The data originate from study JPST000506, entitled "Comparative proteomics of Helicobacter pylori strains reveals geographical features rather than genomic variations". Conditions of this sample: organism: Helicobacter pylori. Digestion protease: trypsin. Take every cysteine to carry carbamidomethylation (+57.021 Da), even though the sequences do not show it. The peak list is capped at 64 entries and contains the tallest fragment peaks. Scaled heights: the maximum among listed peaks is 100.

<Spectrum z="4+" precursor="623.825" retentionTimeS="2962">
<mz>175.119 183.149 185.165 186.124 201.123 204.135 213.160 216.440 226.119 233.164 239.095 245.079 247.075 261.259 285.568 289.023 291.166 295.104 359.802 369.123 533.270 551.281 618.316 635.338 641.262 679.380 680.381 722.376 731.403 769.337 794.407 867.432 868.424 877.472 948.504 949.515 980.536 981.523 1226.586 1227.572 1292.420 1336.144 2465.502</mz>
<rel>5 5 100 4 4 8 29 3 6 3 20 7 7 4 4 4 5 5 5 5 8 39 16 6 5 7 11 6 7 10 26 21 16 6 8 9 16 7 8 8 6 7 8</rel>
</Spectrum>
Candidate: LVSGGTSNHLLLMDFLDKPYSGK
Estimated confidence: fairly confident
Mods: none | Formula: C112H178N28O34S | Matched intensity: 47% | Bond coverage: 6 of 22 | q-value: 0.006 | Protein match: Serine hydroxymethyltransferase (glyA, P56089) | Observed mass: 2491.271 Da | Residues the ladder does not order: L1-V2, S3-L16, P19-Y20, G22-K23
Interpreted peaks: 185.165 is a(2)+, 186.124 is y(2)-H2O+, 204.135 is y(2)+, 213.160 is b(2)+, 247.075 is internal-MD, 291.166 is y(3)+, 533.270 is y(5)-H2O+, 551.281 is y(5)+, 679.380 is y(6)+, 794.407 is y(7)+